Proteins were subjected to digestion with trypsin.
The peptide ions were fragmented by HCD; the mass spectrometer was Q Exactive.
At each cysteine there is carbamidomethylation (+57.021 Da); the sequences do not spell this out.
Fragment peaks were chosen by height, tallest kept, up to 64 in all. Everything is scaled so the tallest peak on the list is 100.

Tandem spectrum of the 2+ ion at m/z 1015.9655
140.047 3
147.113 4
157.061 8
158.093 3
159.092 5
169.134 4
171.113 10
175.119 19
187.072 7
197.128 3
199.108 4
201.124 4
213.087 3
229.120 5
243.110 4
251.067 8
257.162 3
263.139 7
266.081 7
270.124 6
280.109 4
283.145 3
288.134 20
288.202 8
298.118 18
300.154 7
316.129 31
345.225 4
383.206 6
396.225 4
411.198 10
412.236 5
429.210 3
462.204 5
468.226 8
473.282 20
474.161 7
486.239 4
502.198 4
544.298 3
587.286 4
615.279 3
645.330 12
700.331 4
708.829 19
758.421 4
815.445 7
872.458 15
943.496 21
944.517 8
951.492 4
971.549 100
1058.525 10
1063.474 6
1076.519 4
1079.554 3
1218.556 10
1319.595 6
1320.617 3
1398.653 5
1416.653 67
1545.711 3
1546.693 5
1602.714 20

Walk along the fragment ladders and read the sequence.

The precursor ion (m/z 1015.9655, charge 2+) has a neutral mass of 2029.916 Da.

Starting from water plus a proton (19.018), the y series reads from the C-terminus:
y1 175.119: +156.101 = R
y3 345.225: +170.106 = a gap that could be A + V, or G + L/I
y4 473.282: +128.057 = Q
y6 645.330: +172.048 = a gap that could be D + G
y7 758.421: +113.091 = L/I
y8 815.445: +57.024 = G
y9 872.458: +57.013 = G
y10 943.496: +71.038 = A
y11 1058.525: +115.029 = D
y12 1218.556: +160.031 = C(+57.02)
y13 1319.595: +101.039 = T
y14 1416.653: +97.058 = P
y15 1545.711: +129.058 = E
y16 1602.714: +57.003 = G
Difference between MH+ and the last y ion: 428.21 = unidentified residues

b-ion ladder, read starting at the N-terminus, from a single proton (1.007):
b2 316.129: +315.122 = a gap that could be E + W
b3 429.210: +113.081 = L/I
b4 486.239: +57.029 = G
b5 615.279: +129.040 = E

From these steps alone: <315.122>LGEPTCDAGGL<172.048>Q<170.106>R. Leu and Ile weigh the same, so both are written L.

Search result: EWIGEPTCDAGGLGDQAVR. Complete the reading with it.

The gap of 315.122 is EW, calculated 315.122.
The gap of 172.048 is GD, calculated 172.048.
The gap of 170.106 is AV, calculated 170.106.
Peptide mass: 2029.916 Da (calculated).

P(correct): 0.99
Ion assignments: y1-17 = 158.09, immonium W = 159.09, internal IG = 171.11, y1 = 175.12, internal GE = 187.07, internal PT = 199.11, y2-17 = 257.16, a2 = 288.13, b2-18 = 298.12, internal IGE = 300.15, b2 = 316.13, y3 = 345.23, b3-18 = 411.20, b3 = 429.21, b4-18 = 468.23, y4 = 473.28, b4 = 486.24, a5 = 587.29, b5 = 615.28, y6 = 645.33, y14^2 = 708.83, y7 = 758.42, y8 = 815.45, y9 = 872.46, y10 = 943.50, y11 = 1058.53, y12 = 1218.56, y13 = 1319.60, y14-18 = 1398.65, y14 = 1416.65, y15 = 1545.71, y16 = 1602.71